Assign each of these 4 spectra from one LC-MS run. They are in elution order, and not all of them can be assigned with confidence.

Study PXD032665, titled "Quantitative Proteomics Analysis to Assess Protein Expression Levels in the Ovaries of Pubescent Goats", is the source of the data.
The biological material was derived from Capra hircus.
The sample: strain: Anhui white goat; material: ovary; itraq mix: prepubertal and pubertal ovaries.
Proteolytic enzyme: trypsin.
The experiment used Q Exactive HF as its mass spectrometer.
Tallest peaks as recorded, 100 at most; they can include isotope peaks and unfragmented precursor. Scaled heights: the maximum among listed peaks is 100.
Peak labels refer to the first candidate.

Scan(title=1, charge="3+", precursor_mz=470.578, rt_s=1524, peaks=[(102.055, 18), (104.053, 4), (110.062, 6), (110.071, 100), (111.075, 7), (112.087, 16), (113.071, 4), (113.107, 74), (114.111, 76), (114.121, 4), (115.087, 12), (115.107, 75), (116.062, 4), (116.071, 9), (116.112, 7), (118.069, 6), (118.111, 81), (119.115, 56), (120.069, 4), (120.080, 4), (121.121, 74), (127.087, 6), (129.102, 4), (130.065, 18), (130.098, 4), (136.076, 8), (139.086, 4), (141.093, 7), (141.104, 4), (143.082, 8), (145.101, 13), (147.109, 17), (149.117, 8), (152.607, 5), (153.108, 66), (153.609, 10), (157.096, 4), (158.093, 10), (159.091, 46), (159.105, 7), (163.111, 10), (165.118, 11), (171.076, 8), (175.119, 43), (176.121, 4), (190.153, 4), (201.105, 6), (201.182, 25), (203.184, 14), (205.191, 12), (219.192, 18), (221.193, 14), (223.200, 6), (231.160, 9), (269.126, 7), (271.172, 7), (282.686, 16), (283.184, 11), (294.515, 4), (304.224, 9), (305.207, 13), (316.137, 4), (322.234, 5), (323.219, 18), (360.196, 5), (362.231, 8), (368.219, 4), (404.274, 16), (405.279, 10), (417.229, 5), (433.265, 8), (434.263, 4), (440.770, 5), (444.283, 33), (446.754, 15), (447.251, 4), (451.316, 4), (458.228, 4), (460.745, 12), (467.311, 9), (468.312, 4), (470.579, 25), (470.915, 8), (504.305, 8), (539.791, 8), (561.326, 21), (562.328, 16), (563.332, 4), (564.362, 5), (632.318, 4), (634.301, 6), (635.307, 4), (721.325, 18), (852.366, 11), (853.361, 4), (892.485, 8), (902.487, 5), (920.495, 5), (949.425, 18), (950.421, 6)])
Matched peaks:
175.12  y1 +R
634.30  y5
721.33  y6 +S
852.37  y7 +M
949.43  y8 +P
231.16  b1++ +(itraq8)-R
417.23  b5++
920.50  b6 +S
460.75  b6++
158.09  y1-NH3
271.17  b2-NH3++
902.49  b6-H2O
470.58  precursor+++
102.06  Imm-E
104.05  Imm-M
112.09  Imm-R-NH3
159.09  Imm-W
113.11  tag reporter
114.11  tag reporter
114.12  tag reporter
115.11  tag reporter
116.11  tag reporter
118.11  tag reporter
119.12  tag reporter
121.12  tag reporter
176.12  y1 isotope
470.92  precursor+++ isotope
635.31  y5 isotope
950.42  y8 isotope
Suggested sequence: (itraq8)-RPMSGSWER (0.98)
Mods: an iTRAQ 8-plex tag on the N-terminus
Calculated mass: 1408.7188 Da
Matched intensity: 48%
Source protein: Reticulophagy regulator family member 3 (RETREG3, A0A8C2P7R1)
Residues: 23-31

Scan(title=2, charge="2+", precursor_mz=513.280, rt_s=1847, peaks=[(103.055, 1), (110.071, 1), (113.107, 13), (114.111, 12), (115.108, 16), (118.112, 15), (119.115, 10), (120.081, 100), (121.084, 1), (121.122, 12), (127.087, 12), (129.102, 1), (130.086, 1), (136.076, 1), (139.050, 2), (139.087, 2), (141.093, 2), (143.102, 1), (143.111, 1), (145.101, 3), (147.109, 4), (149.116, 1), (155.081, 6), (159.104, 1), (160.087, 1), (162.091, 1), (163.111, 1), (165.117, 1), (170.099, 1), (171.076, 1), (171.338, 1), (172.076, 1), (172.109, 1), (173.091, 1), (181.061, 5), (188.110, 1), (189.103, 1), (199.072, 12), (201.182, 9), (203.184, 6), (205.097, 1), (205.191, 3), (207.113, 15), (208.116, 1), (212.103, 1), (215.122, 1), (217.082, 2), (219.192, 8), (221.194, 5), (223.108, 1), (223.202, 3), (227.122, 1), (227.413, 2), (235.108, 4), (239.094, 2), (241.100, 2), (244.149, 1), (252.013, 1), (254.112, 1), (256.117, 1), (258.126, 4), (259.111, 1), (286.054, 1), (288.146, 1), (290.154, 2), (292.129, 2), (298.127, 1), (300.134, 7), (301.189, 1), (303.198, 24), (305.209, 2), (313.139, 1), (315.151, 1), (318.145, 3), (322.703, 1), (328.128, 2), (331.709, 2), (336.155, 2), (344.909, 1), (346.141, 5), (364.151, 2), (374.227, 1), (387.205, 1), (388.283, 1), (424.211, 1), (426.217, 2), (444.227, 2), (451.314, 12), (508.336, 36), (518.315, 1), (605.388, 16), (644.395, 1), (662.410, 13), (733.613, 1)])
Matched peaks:
451.31  y1 +K(itraq8)
508.34  y2 +G
605.39  y3 +P
662.41  y4 +G
331.71  y4++
217.08  b2 +(ac)-SS
364.15  b3 +F
644.40  y4-H2O
199.07  b2-H2O
346.14  b3-H2O
336.16  a3
212.10  int GPG
292.13  int SFG
305.21  cleaved tag
113.11  tag reporter
114.11  tag reporter
115.11  tag reporter
118.11  tag reporter
119.12  tag reporter
121.12  tag reporter
Suggested sequence: (ac)-SSFGPGK(itraq8) (0.70)

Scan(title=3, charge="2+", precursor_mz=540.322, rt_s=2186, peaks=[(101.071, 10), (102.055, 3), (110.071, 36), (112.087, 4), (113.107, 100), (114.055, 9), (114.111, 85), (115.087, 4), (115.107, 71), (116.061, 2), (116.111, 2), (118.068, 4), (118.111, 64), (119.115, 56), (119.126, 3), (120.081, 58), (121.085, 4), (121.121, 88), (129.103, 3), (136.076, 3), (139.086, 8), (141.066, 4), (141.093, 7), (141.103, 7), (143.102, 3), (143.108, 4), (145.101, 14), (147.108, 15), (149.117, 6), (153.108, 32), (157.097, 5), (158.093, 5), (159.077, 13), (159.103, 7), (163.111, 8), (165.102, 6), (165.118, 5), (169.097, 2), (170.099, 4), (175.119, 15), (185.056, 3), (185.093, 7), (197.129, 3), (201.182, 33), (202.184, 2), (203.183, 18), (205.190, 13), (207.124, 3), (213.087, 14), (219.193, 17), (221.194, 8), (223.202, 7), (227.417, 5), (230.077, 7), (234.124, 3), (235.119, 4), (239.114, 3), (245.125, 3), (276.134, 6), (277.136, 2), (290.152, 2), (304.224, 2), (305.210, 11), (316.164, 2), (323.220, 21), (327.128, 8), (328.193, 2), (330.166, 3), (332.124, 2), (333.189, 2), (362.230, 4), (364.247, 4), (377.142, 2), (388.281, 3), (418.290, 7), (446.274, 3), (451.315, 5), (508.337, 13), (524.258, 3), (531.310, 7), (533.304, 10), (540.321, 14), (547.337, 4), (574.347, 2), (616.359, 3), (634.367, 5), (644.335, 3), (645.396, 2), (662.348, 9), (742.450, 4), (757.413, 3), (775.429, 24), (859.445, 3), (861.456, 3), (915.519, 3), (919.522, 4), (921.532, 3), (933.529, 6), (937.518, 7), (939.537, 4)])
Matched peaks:
175.12  y1 +R
333.19  y3 +AS
446.27  y4 +L
533.30  y5 +S
662.35  y6 +E
418.29  b1 +(itraq8)-L
547.34  b2 +E
634.37  b3 +S
158.09  y1-NH3
245.13  y2-NH3
316.16  y3-NH3
644.34  y6-H2O
616.36  b3-H2O
531.31  precursor-H2O++
540.32  precursor++
102.06  Imm-E
112.09  Imm-R-NH3
113.11  tag reporter
114.11  tag reporter
115.11  tag reporter
116.11  tag reporter
118.11  tag reporter
119.12  tag reporter
121.12  tag reporter
Suggested sequence: (itraq8)-LESLASR (0.70)

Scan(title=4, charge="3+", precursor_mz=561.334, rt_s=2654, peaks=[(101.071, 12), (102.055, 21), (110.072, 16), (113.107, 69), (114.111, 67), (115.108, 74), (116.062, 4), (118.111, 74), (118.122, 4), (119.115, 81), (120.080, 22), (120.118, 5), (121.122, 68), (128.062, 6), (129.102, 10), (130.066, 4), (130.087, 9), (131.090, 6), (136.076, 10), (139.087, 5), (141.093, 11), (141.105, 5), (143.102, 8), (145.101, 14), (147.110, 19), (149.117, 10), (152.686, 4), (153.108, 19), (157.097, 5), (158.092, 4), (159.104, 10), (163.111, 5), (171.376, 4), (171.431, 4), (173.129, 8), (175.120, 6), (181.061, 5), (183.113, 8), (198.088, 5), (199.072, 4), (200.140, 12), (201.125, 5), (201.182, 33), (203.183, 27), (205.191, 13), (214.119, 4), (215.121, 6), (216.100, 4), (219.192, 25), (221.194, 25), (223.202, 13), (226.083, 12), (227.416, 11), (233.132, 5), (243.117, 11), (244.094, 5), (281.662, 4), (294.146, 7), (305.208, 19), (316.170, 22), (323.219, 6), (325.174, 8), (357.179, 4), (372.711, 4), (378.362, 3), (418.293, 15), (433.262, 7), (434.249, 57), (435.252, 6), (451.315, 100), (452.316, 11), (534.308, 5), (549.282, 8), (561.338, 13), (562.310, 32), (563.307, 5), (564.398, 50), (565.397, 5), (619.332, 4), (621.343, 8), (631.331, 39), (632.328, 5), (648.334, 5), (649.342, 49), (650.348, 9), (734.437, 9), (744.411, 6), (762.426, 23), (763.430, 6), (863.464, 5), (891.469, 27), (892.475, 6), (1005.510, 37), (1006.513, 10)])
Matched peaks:
451.32  y1 +K(itraq8)
564.40  y2 +I
434.25  b1 +(itraq8)-E
649.34  b3 +QS
762.43  b4 +L
891.47  b5 +E
1005.51  b6 +N
631.33  b3-H2O
744.41  b4-H2O
621.34  a3
101.07  Imm-Q
102.06  Imm-E
305.21  cleaved tag
113.11  tag reporter
114.11  tag reporter
115.11  tag reporter
118.11  tag reporter
118.12  tag reporter
119.12  tag reporter
120.12  tag reporter
121.12  tag reporter
435.25  b1 isotope
452.32  y1 isotope
565.40  y2 isotope
650.35  b3 isotope
763.43  b4 isotope
892.48  b5 isotope
1006.51  b6 isotope
Suggested sequence: (itraq8)-EQSLENLIK(itraq8) (0.95)
Mods: an iTRAQ 8-plex tag on the N-terminus and an iTRAQ 8-plex tag on K9
Calculated mass: 1680.9872 Da
Matched intensity: 60%